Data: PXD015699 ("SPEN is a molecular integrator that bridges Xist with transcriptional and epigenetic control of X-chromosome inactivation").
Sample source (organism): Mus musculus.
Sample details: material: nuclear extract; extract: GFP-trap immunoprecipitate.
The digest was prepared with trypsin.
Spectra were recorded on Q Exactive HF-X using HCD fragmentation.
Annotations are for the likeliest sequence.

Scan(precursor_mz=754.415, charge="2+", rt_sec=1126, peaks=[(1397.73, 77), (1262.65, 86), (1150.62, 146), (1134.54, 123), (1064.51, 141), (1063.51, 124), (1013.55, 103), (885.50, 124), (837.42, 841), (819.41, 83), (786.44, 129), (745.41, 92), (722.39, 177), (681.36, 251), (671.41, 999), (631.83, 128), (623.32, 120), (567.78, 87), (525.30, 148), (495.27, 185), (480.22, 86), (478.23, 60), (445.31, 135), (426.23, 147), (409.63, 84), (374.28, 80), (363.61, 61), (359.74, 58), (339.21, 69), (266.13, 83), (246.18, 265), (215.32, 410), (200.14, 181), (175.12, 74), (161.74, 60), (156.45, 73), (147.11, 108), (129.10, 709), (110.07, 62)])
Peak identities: 147.11: y1+ +K | 246.18: y2+ +V | 374.28: y3+ +K | 445.31: y4+ +A | 671.41: y6+ +PE | 786.44: y7+ +D | 885.50: y8+ +V | 1013.55: y9+ +Q | 1150.62: y10+ +H | 495.27: b4+ | 623.32: b5+ +Q | 722.39: b6+ +V | 837.42: b7+ +D | 1063.51: b9+ +PE | 1134.54: b10+ +A | 567.78: b10++ | 1262.65: b11+ +K | 631.83: b11++ | 681.36: b12++ +V | 129.10: y1-H2O+ | 819.41: b7-H2O+ | 745.41: prec-H2O++ | 200.14: internal AK | 266.13: internal QH | 426.23: internal PEAK | 480.22: internal HQVD | 525.30: internal PEAKV | 110.07: imm(H) | 1064.51: b9+ iso1
Best candidate: KTQHQVDPEAKVK, probability 0.99
PTMs: none
Chemical formula: C65H110N20O21
Monoisotopic mass: 1506.8154 Da
Share of listed intensity explained: 85%
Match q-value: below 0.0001
From protein: RING-type E3 ubiquitin-protein ligase PPIL2 (Ppil2, Q9D787)
Protein positions: 451-463
Species: Mus musculus
Neutral mass: 1506.815 Da
Residues whose order the peaks leave open: K1-Q3, P8-E9